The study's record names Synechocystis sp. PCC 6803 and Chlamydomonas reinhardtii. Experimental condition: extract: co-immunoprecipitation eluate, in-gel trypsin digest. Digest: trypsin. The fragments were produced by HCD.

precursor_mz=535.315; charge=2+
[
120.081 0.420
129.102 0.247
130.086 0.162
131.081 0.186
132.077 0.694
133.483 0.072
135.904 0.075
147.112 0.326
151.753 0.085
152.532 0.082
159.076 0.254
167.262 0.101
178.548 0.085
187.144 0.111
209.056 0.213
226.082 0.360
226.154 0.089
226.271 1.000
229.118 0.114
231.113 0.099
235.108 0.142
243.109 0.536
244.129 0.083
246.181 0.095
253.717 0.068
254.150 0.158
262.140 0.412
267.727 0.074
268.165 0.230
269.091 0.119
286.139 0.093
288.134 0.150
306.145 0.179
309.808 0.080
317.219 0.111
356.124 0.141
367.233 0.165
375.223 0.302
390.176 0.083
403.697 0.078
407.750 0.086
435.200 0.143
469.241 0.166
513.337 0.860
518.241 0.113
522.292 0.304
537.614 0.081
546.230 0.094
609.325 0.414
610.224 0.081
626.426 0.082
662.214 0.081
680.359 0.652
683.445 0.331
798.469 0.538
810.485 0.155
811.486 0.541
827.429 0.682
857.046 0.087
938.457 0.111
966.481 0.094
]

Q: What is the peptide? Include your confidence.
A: GTLDGIPVAVK - 99%

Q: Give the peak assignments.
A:
y1-H2O	129.102
y1-NH3	130.086
a2	131.081
y1	147.112
b2	159.076
y2	246.181
b3-H2O	254.150
internal-GIP	268.165
internal-LDG	286.139
y3	317.219
internal-GIPV	367.233
y5	513.337
y6	626.426
y7	683.445
y8	798.469

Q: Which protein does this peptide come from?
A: Uncharacterized protein (CHLRE_12g532050v5, A0A2K3D4W4, Chlamydomonas reinhardtii), residues 512 to 522.